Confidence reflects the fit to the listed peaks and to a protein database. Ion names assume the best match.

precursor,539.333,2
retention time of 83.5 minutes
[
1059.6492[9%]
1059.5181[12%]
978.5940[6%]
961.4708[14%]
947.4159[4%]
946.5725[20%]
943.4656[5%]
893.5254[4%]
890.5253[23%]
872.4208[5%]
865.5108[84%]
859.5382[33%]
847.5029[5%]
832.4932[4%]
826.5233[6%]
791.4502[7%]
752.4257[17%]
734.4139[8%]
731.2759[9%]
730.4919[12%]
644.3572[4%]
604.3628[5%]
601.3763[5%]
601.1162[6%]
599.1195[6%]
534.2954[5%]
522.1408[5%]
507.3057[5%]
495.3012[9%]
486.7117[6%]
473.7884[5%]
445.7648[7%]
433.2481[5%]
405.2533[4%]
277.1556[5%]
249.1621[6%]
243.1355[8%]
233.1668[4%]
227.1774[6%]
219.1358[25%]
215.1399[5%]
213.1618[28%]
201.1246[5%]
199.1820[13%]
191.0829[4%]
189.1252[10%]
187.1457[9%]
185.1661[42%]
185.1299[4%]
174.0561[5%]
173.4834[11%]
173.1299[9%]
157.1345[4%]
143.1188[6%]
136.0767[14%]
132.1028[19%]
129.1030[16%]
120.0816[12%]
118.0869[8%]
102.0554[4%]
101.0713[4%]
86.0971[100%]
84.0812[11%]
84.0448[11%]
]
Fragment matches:
mz,ion
86.0971,L/I immonium
865.5108,y7
185.1661,a2
859.5382,b7
213.1618,b2
219.1358,y2
946.5725,b8
132.1028,y1
752.4257,y6
136.0767,Y immonium
199.1820,int(II-CO)
730.4919,b6
84.0812,K-NH3 immonium
84.0448,E-H2O immonium
243.1355,int(LE)
734.4139,y6-H2O
227.1774,int(II)
249.1621,int(YL-CO)
978.5940,y8
201.1246,y2-H2O
534.2954,int(KYLE)
473.7884,b8 2+
847.5029,y7-H2O
277.1556,int(YL)
215.1399,int(LE-CO)
102.0554,E immonium
405.2533,int(IKY)
Candidate sequences:
#1 VIIKYLESL (prob. 99%)
PTMs: none
Calculated mass: 1076.6481 Da
Intensity explained: 65%
Protein: Sorting nexin-2 (SNX2, O60749)
Protein positions: 489-497
Organism: Homo sapiens
Observed mass: 1076.651 Da

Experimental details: Sample organism: Homo sapiens. Sample conditions: run type: fraction series; strain: SK-N-MC expressing HLA-A*02:01; material: cells; health: Ewing sarcoma; treatment: untreated; extract: HLA class I peptides (bb7.2 immunoprecipitation); fraction: 5. The experiment did not involve protease digestion of the sample. Tandem mass spectra were obtained on Orbitrap Fusion.